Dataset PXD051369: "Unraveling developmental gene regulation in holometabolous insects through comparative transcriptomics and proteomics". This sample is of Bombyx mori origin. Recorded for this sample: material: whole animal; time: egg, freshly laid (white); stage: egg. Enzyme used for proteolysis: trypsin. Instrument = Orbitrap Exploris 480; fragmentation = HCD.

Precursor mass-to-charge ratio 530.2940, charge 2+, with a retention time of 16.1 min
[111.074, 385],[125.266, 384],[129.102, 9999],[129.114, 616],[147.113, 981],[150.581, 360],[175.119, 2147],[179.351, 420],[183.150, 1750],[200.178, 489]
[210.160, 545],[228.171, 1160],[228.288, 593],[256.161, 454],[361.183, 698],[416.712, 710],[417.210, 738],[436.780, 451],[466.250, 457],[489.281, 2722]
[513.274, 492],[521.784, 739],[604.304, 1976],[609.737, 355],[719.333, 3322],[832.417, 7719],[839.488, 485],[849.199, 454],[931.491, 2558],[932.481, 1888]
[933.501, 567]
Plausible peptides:
#1 KVIDDKGER (near certain)
Calculated mass: 1058.5720 Da | Precursor mass error: +1.3 ppm | Matched intensity: 57% | Source protein: Heat shock protein hsp23.7 (Hsp23.7, Q5R1P4) | Measured neutral mass: 1058.573 Da
Peak assignments:
  832.417 y7
  719.333 y6
  489.281 y4
  931.491 y8
  175.119 y1
  604.304 y5
  228.171 b2
  521.784 prec-NH3^2
  417.210 y7^2 M+1
  416.712 y7^2
  361.183 y3
  129.114 R immonium
  210.160 b2-H2O
  200.178 a2
  466.250 y8^2